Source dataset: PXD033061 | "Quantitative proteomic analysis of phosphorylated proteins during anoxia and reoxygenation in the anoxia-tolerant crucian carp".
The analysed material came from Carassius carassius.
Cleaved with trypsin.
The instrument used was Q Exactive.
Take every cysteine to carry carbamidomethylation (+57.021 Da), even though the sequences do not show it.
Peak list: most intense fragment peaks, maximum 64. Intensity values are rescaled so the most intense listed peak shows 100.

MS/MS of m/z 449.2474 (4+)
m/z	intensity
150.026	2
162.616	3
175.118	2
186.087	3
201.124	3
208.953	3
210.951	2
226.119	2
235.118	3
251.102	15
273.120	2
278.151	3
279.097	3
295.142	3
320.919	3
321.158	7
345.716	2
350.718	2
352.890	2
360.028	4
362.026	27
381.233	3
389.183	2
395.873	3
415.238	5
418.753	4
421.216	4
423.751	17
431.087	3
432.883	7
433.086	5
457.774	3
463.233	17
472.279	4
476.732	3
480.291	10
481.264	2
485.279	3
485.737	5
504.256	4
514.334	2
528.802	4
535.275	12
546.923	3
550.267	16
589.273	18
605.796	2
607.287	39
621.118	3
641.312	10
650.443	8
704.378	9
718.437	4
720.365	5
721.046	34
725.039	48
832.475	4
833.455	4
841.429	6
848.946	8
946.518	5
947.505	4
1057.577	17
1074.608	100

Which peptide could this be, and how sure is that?
KNKPHIQLDIGSGQMK
Confidence: 99%

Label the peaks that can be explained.
m/z 186.087: int. GQ
m/z 226.119: b2-NH3
m/z 235.118: int. PH
m/z 273.120: int. SGQ
m/z 278.151: y2
m/z 295.142: y6-H2O++
m/z 350.718: b6-H2O++
m/z 389.183: y3-NH3
m/z 415.238: b7-NH3++
m/z 423.751: b7++
m/z 463.233: y4
m/z 480.291: b8++
m/z 528.802: b9-H2O++
m/z 550.267: y5
m/z 589.273: y6-H2O
m/z 607.287: y6
m/z 704.378: int. PHIQLD
m/z 718.437: b6
m/z 720.365: y7
m/z 1057.577: b9-NH3
m/z 1074.608: b9

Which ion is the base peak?
The m/z 1074.608 peak is b9, meaning the first 9 residues (KNKPHIQLD), charge 1+.

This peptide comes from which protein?
78 kDa glucose-regulated protein (hspa5, A0A6P6MRE2, Carassius auratus), residues 121 to 136 (other genes whose proteins hold it: 4).

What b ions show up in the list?
b6, b7, b8 and b9.

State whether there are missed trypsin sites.
1 (after K1).